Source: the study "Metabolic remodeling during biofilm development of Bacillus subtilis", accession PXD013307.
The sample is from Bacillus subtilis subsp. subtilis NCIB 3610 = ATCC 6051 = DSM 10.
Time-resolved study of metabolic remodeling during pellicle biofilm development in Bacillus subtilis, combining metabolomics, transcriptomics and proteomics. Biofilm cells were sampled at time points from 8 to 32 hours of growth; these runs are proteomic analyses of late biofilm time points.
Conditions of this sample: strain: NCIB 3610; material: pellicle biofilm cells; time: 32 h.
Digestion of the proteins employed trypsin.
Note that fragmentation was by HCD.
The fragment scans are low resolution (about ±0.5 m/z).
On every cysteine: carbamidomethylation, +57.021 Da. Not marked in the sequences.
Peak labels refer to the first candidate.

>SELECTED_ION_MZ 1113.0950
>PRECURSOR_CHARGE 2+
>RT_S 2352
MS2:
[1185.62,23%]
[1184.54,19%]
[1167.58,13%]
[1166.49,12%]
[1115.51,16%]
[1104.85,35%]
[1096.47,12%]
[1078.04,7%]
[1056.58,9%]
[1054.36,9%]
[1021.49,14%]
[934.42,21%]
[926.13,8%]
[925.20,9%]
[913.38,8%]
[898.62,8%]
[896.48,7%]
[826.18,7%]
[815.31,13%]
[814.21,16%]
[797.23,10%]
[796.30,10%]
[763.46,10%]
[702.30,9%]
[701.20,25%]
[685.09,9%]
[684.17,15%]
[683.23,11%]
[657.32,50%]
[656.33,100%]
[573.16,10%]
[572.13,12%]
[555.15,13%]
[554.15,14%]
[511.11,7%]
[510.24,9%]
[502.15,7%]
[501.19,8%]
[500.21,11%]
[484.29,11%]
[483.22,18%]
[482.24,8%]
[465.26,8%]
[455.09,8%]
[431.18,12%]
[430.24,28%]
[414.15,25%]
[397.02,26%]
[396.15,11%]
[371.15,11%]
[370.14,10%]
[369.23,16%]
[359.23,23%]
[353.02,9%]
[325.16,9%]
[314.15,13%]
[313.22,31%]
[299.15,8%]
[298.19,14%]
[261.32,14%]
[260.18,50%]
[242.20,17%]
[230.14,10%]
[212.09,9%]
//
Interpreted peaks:
260.18,y2 +IK
359.23,y3 +V
430.24,y4 +A
656.33,y6 +PE
1056.58,y9 +ERD
1184.54,y11 +AG
1078.04,y20 2+
313.22,b3 +ALQ
414.15,b4 +T
501.19,b5 +S
572.13,b6 +A
701.20,b7 +E
913.38,b9 +LV
242.20,y2-H2O
1096.47,y10-NH3
1167.58,y11-NH3
396.15,b4-H2O
483.22,b5-H2O
554.15,b6-H2O
683.23,b7-H2O
684.17,b7-NH3
796.30,b8-H2O
896.48,b9-NH3
1104.85,precursor-NH3 2+
657.32,y6 iso1
702.30,b7 iso1
Likeliest peptide: ALQTSAELVQAGERDPEAVIK - almost certain, 99%
Modifications: none; Monoisotopic mass: 2224.1699 Da; Error: +2.5 ppm; Matched intensity: 57%; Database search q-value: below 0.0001; Protein: Pantothenate synthetase (panC, P52998); Location: 205-225; Observed mass: 2224.175 Da; Residues the ladder does not order: L2-Q3, L8-V9, A11-G12, E13-D15, P16-E17, I20-K21